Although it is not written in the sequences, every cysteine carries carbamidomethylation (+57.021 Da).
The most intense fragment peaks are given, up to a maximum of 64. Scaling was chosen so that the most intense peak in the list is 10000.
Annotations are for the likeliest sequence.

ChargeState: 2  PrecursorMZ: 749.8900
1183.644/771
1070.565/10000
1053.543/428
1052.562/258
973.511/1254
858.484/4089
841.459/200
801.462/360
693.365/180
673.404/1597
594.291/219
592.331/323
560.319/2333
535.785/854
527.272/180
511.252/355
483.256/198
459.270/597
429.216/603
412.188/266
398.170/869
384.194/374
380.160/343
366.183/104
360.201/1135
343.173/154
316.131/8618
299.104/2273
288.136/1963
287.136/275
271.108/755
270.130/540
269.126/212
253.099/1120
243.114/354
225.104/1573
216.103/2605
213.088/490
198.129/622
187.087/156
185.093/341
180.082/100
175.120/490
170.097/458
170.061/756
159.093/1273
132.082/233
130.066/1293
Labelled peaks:
ion	m/z
imm W	159.093
y1	175.120
PD-CO internal	185.093
PD internal	213.088
a2	288.136
b2	316.131
y3-NH3	343.173
y3	360.201
PDGQ internal	398.170
b3	429.216
y4	459.270
PDGQI internal	511.252
y10-NH3^2	527.272
y10^2	535.785
y5	560.319
y11^2	592.331
y6	673.404
y7	801.462
y8-NH3	841.459
y8	858.484
y9	973.511
y10-H2O	1052.562
y10-NH3	1053.543
y10	1070.565
y11	1183.644
Rank 1: WEIPDGQITVGQR - 0.99
PTMs: none
Elemental formula: C66H103N19O21
Calculated mass: 1497.7576 Da
Precursor mass error: +5.2 ppm
Share of listed intensity explained: 72%
Backbone bonds with an ion: 10 of 12
Species: Homo sapiens
Residues whose order the peaks leave open: W1-E2, G11-Q12

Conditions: Origin (species): Homo sapiens. Method used for fragmentation: HCD.